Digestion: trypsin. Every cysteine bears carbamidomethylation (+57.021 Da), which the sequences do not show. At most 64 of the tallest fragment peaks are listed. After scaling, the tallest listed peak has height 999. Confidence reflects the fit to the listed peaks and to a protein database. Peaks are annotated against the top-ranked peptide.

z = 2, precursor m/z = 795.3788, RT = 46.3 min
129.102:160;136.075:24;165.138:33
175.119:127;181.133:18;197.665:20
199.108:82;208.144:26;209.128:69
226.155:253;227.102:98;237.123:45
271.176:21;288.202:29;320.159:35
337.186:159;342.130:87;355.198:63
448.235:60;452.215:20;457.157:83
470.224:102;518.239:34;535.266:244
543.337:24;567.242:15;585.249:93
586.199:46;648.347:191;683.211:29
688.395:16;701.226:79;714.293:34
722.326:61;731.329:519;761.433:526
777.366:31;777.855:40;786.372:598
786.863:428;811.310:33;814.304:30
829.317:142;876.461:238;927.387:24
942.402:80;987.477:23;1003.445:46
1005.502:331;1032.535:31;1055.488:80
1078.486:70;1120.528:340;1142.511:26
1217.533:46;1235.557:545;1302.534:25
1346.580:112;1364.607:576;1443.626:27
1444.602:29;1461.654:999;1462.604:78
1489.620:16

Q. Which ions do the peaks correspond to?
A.
y(1): 175.119
y(2): 288.202
y(3): 448.235
y(4): 535.266
y(5): 648.347
y(6): 761.433
y(7): 876.461
y(8): 1005.502
y(9): 1120.528
y(10): 1235.557
y(11): 1364.607
y(12): 1461.654
y(12)++: 731.329
b(2): 226.155
b(3): 355.198
b(4): 470.224
b(5): 585.249
b(6): 714.293
b(7): 829.317
b(8): 942.402
b(9): 1055.488
b(10): 1142.511
y(2)-NH3: 271.176
y(4)-NH3: 518.239
y(11)-H2O: 1346.580
y(12)-H2O++: 722.326
b(2)-H2O: 208.144
b(2)-NH3: 209.128
b(3)-H2O: 337.186
b(4)-H2O: 452.215
b(5)-H2O: 567.242
b(7)-H2O: 811.310
precursor-H2O++: 786.372
precursor-NH3++: 786.863
int PE-CO: 199.108
int PE: 227.102
int PED: 342.130
int PEDD: 457.157
int PEDDE: 586.199
int PEDDED: 701.226

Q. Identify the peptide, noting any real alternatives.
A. KPEDDEDLLSCLR (confident)